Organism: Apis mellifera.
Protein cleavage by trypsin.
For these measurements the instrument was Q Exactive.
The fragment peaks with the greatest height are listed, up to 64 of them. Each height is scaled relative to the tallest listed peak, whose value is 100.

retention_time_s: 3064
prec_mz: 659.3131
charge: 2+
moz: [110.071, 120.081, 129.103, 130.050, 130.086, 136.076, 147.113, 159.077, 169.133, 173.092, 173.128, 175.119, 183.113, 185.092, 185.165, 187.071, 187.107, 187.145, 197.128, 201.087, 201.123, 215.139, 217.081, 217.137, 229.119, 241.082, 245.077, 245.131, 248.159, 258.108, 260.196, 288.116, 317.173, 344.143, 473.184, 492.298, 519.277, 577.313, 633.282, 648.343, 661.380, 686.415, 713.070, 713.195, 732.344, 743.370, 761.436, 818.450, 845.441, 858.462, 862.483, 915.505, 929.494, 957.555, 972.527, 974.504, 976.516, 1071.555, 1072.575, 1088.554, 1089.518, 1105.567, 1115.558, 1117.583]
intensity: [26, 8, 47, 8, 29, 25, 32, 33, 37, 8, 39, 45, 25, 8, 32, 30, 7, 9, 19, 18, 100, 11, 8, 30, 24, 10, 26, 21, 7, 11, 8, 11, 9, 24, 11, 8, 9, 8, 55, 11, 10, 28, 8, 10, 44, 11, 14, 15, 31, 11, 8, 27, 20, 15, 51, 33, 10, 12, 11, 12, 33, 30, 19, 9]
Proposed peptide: DLDELVAEEER
Estimated probability: 99%
Theoretical neutral mass: 1316.6096 Da
Error: +1.6 ppm
Backbone bonds with an ion: 6 of 10
Source protein: Eukaryotic translation initiation factor 2 subunit 2 (LOC100578660, A0A7M7MS00)
Marked peaks:
175.119: y1
633.282: y5
732.344: y6
845.441: y7
1089.518: y9
229.119: b2
344.143: b3
473.184: b4
201.123: a2